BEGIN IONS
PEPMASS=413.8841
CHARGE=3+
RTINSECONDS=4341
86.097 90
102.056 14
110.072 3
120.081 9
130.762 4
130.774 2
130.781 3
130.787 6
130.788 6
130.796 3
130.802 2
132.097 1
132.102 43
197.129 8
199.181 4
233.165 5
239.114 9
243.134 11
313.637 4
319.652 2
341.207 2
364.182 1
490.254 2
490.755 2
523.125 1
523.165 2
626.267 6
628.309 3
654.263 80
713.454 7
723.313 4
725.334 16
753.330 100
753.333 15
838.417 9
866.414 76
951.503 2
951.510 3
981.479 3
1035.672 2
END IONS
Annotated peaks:
* 86.097 = imm. L/I
* 102.056 = imm. E
* 110.072 = imm. H
* 132.102 = y1
* 239.114 = b2
* 243.134 = y2-H2O
* 490.254 = b8²⁺
* 626.267 = a5
* 654.263 = b5
* 725.334 = a6
* 753.333 = b6
* 838.417 = a7
* 866.414 = b7
Match: THYDHVLIEL (almost certain)
PTMs: none; Elemental formula: C57H86N14O17; Theoretical neutral mass: 1238.6295 Da; Intensity explained: 66%; Organism: Homo sapiens; Precursor neutral mass: 1238.630 Da

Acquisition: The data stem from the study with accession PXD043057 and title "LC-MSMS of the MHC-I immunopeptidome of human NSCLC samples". The sample originates from Homo sapiens. Which protease was used? None; the peptides were measured undigested. The experiment used orbitrap as its mass spectrometer.